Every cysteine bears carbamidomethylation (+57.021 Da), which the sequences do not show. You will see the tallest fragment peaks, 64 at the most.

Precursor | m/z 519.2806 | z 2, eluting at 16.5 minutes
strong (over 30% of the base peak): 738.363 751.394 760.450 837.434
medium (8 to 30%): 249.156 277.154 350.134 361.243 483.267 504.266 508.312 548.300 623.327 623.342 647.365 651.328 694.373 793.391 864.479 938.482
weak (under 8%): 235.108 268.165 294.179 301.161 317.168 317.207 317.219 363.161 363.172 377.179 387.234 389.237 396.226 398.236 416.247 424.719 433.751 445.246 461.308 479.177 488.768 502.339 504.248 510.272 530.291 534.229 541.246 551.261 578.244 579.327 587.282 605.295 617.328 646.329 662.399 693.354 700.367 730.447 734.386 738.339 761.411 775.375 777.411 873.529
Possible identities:
1) VTVSFDELK 0.99
Elemental formula: C47H76N10O16
Error: +2.5 ppm
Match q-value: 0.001
Protein: Protein MLP1 (MLP1, Q02455)
Location: 63-71
Precursor neutral mass: 1036.547 Da
Peak identities: {"317.17": "y(5)-H2O 2+", "350.13": "int SFD", "389.24": "y(3)", "479.18": "int SFDE", "504.27": "y(4)", "510.27": "precursor-H2O 2+", "651.33": "y(5)", "738.36": "y(6)", "837.43": "y(7)", "938.48": "y(8)"}

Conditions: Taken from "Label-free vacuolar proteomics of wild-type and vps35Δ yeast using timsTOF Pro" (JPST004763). Biological source: Saccharomyces cerevisiae. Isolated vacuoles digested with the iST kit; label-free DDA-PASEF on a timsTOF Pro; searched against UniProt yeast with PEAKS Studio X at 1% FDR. Conditions of this sample: strain: BY4741; material: isolated vacuoles; genotype: vps35 deletion; time: stationary phase. Digest: trypsin. Mass spectrometer used: timsTOF Pro.